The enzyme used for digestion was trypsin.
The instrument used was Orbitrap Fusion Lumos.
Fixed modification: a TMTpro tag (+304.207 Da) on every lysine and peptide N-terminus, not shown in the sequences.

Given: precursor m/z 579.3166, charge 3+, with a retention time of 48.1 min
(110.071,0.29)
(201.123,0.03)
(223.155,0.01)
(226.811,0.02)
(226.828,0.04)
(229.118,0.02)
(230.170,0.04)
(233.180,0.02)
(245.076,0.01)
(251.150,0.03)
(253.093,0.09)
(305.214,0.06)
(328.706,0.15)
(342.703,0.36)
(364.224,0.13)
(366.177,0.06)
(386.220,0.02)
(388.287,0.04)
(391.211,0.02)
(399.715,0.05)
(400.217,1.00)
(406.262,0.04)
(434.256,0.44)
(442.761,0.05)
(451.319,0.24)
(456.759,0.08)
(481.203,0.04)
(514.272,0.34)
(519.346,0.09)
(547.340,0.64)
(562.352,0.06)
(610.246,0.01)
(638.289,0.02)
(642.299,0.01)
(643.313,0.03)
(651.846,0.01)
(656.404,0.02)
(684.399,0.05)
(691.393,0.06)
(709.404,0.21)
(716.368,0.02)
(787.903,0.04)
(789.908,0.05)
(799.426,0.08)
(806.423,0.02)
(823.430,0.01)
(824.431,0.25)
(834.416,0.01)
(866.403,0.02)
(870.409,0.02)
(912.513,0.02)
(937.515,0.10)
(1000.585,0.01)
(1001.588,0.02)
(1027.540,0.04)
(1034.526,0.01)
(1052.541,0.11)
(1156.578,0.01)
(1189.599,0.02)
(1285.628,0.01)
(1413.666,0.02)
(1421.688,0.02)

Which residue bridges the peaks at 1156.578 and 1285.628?
Gap of 129.050 observed, consistent with residue mass 129.043 for glutamate (E).

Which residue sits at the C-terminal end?
Residue: lysine (K).

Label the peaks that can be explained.
110.071 is imm H, 201.123 is int(DL-CO), 223.155 is int(IH-CO), 229.118 is int(DL), 245.076 is int(DE), 251.150 is int(IH), 253.093 is int(HD), 305.214 is whole tag, 342.703 is b3++, 366.177 is int(IHD), 391.211 is b4-H2O++, 400.217 is b4++, 406.262 is a1, 434.256 is b1, 451.319 is y1, 456.759 is b5++, 481.203 is int(HDLD), 514.272 is b6++, 519.346 is a2, 547.340 is b2, 562.352 is y2-H2O, 643.313 is b8++, 651.846 is y8++, 656.404 is a3, 684.399 is b3, 691.393 is y3-H2O, 709.404 is y3, 799.426 is b4, 806.423 is y4-H2O, 824.431 is y4, 912.513 is b5, 937.515 is y5, 1027.540 is b6, 1034.526 is y6-H2O, 1052.541 is y6, 1156.578 is b7, 1189.599 is y7, 1285.628 is b8

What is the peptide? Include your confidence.
EIHDLDEEK
Estimated probability: 0.99

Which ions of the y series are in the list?
y1, y3, y4, y5, y6, y7 and y8.

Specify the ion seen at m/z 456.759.
The peak at m/z 456.759 is the ion b5++, which here means the first 5 residues (EIHDL), charge 2+.

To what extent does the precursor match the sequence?
The deviation from the calculated m/z of 579.3168 is -0.3 ppm.

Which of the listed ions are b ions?
b1, b2, b3, b4, b5, b6, b7 and b8.